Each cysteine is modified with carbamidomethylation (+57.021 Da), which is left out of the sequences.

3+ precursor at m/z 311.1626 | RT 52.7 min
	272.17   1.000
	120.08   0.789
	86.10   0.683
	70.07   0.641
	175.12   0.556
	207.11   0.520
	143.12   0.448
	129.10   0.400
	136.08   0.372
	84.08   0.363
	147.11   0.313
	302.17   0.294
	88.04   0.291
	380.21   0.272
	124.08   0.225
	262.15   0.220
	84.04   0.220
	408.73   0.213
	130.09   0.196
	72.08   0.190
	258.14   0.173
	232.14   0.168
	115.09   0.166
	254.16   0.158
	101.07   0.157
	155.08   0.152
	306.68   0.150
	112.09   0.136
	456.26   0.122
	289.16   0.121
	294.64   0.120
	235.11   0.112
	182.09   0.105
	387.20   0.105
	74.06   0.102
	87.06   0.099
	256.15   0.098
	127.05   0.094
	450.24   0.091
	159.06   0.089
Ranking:
* DGFRPSPR (confidence 0.99)
Explained intensity: 40%
Cleavages seen: 6 of 7
Neutral mass: 930.466 Da
Order not shown by the fragments: P5-S6
Fragment assignments:
	272.17   1.000 y2
	120.08   0.789 imm(F)
	86.10   0.683 none
	70.07   0.641 imm(P)
	175.12   0.556 y1
	207.11   0.520 none
	143.12   0.448 none
	129.10   0.400 none
	136.08   0.372 none
	84.08   0.363 none
	147.11   0.313 none
	302.17   0.294 none
	88.04   0.291 a1
	380.21   0.272 y6(2+)
	124.08   0.225 none
	262.15   0.220 none
	84.04   0.220 none
	408.73   0.213 y7(2+)
	130.09   0.196 none
	72.08   0.190 none
	258.14   0.173 none
	232.14   0.168 none
	115.09   0.166 none
	254.16   0.158 y2-H2O
	101.07   0.157 none
	155.08   0.152 none
	306.68   0.150 y5(2+)
	112.09   0.136 imm(R-NH3)
	456.26   0.122 y4
	289.16   0.121 none
	294.64   0.120 none
	235.11   0.112 none
	182.09   0.105 none
	387.20   0.105 none
	74.06   0.102 none
	87.06   0.099 none
	256.15   0.098 none
	127.05   0.094 none
	450.24   0.091 none
	159.06   0.089 none

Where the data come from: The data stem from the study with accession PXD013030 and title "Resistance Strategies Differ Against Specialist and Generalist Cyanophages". Sample conditions: organism: Synechococcus; treatment: cyanophage infection. Cleavage enzyme: trypsin. Run on Q Exactive, fragmented with HCD.